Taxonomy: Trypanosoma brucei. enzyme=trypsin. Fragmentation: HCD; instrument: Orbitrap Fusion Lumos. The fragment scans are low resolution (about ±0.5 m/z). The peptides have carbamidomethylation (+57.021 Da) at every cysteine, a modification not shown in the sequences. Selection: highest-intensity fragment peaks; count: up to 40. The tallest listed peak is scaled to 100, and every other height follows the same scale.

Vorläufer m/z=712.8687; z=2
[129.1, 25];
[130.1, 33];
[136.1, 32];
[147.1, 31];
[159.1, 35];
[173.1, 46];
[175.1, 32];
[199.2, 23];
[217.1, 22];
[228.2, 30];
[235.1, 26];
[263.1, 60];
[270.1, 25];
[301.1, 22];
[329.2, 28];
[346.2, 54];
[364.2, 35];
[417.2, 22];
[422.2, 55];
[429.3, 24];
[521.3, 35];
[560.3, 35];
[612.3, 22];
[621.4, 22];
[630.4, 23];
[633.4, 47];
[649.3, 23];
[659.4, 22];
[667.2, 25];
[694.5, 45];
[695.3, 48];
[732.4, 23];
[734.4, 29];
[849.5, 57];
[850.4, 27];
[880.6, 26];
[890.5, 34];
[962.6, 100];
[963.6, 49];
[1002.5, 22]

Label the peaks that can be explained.
147.1 is y(1) +K, 422.2 is y(4) +STS, 521.3 is y(5) +V, 734.4 is y(7) +NV, 849.5 is y(8) +D, 962.6 is y(9) +L, 263.1 is b(2) +FD, 364.2 is b(3) +T, 129.1 is y(1)-H2O, 217.1 is y(2)-NH3, 630.4 is y(12)-H2O^2+, 346.2 is b(3)-H2O, 235.1 is a(2), 850.4 is y(8) M+1, 963.6 is y(9) M+1

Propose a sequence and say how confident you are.
- FDTVLDNVVSTSK 99%